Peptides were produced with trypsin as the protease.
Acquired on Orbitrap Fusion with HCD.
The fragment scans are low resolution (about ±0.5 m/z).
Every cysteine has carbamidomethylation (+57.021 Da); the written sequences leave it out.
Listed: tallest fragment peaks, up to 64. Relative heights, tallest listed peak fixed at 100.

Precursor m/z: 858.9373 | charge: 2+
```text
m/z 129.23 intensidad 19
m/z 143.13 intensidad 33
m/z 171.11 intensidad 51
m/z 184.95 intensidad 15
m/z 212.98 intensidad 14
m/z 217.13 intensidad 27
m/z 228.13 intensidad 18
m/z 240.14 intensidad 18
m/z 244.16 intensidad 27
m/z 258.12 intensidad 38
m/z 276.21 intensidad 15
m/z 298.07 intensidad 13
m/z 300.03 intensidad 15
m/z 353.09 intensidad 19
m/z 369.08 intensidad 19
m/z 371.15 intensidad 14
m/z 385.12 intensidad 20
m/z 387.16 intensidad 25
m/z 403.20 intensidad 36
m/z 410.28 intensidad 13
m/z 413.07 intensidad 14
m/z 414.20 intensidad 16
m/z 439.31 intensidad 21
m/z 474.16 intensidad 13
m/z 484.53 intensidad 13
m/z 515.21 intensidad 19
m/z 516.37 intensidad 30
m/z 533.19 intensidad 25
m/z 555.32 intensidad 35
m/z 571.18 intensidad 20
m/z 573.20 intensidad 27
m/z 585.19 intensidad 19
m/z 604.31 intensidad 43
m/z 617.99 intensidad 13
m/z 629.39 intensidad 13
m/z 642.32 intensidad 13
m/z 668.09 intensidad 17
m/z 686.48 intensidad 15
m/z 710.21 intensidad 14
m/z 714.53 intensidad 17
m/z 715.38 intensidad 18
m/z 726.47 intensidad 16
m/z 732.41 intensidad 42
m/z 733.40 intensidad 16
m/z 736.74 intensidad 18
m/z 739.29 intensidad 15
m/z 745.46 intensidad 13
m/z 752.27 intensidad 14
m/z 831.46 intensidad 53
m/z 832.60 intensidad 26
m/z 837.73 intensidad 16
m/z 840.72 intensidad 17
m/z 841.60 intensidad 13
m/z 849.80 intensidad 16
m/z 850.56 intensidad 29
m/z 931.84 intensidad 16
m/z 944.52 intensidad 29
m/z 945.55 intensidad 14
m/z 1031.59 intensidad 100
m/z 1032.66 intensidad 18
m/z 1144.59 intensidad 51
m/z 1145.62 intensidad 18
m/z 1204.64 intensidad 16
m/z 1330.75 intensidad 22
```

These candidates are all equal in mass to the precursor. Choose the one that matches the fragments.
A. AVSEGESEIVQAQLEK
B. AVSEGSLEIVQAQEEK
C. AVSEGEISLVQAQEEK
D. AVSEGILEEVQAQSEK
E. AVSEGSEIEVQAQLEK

The peptide is AVSEGEISLVQAQEEK (C). Compare the matched b and y ions: 7 for A, 10 for B, 15 for C, 5 for D and 6 for E.

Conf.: firm
Ions assigned:
ion	m/z
a2+	143.13
b2+	171.11
b3-H2O+	240.14
b3+	258.12
y2+	276.21
b4-H2O+	369.08
b4+	387.16
y4-H2O+	515.21
y4+	533.19
b6-H2O+	555.32
b6+	573.20
y5+	604.31
b7+	686.48
y6+	732.41
y6+ 13C	733.40
y7+	831.46
y7+ 13C	832.60
p-H2O++	849.80
y8+	944.52
y8+ 13C	945.55
y9+	1031.59
y9+ 13C	1032.66
y10+	1144.59
y10+ 13C	1145.62
y12+	1330.75